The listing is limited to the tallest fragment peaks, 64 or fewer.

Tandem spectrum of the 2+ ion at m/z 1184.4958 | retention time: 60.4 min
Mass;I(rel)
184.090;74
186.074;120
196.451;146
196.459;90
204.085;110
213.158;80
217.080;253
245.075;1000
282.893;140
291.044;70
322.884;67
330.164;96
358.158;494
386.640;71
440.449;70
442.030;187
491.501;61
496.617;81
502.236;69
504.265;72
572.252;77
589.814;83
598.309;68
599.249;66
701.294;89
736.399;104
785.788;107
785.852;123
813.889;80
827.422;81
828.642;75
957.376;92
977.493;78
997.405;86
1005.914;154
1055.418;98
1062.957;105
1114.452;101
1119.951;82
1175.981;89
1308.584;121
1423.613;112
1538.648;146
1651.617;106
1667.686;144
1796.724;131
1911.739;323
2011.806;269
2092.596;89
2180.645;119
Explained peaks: 504.27 [y4], 977.49 [y8], 1308.58 [y11], 1423.61 [y12], 1538.65 [y13], 1667.69 [y14], 1796.72 [y15], 1911.74 [y16], 1005.91 [y17++], 245.08 [b2], 358.16 [b3], 572.25 [b5], 701.29 [b6], 997.41 [y17-NH3++], 217.08 [a2], 330.16 [a3], 1175.98 [precursor-NH3++], 213.16 [int(IV)]
Candidate: DEIVDEEDDDESTRTDKDEL
P(correct): 50%
Lower-ranked matches: DEIVDEEDDDESTRTDKDEI (50%)
The I/L forms fit the peaks equally well.

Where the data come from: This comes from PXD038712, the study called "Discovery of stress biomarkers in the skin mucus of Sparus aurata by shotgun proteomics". Origin (species): Sparus aurata. The sample: material: skin mucus; treatment: hypoxia. Protein cleavage by trypsin. The mass spectrometer was Q Exactive.